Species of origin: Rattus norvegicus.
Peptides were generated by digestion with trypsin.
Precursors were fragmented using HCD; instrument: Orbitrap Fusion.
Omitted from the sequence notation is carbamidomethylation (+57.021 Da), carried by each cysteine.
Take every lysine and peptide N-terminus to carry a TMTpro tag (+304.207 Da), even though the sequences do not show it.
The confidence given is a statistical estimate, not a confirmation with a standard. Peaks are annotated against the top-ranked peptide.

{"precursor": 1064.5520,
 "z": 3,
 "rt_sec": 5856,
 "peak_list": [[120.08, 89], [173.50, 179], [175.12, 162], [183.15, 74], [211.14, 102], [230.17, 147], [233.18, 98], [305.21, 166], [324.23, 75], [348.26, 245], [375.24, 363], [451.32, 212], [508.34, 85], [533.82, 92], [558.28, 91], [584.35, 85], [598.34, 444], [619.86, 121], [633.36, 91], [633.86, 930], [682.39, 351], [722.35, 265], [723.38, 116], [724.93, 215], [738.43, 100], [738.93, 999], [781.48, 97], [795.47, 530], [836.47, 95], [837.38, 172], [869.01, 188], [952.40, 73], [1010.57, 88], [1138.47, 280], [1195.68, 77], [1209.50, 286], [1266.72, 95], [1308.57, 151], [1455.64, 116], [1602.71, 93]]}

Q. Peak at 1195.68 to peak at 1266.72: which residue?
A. The match is alanine (A): gap 71.04, residue mass 71.04.

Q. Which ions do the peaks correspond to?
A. 175.12 -> y1 +R, 375.24 -> y3 +SL, 722.35 -> y6 +MTD, 837.38 -> y7 +D, 952.40 -> y8 +D, 1138.47 -> y10 +GE, 1209.50 -> y11 +A, 1308.57 -> y12 +V, 1455.64 -> y13 +F, 1602.71 -> y14 +F, 533.82 -> b4^2+, 1195.68 -> b5 +E, 598.34 -> b5^2+, 1266.72 -> b6 +A, 633.86 -> b6^2+, 682.39 -> b7^2+ +P, 738.93 -> b8^2+ +L, 795.47 -> b9^2+ +L, 869.01 -> b10^2+ +F, 348.26 -> a1, 183.15 -> int PL-28, 211.14 -> int PL, 324.23 -> int PLL, 120.08 -> imm F, 305.21 -> cleaved tag

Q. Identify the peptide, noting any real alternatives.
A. AKEEEAPLLFFVAGEDDMTDSLR
Confidence: confident, 99%

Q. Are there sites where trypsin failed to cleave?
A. Missed cleavage count: 1; located after K2.

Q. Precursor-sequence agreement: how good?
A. Computed m/z 1064.5524, giving -0.4 ppm error.

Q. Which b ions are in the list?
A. b4, b5, b6, b7, b8, b9 and b10.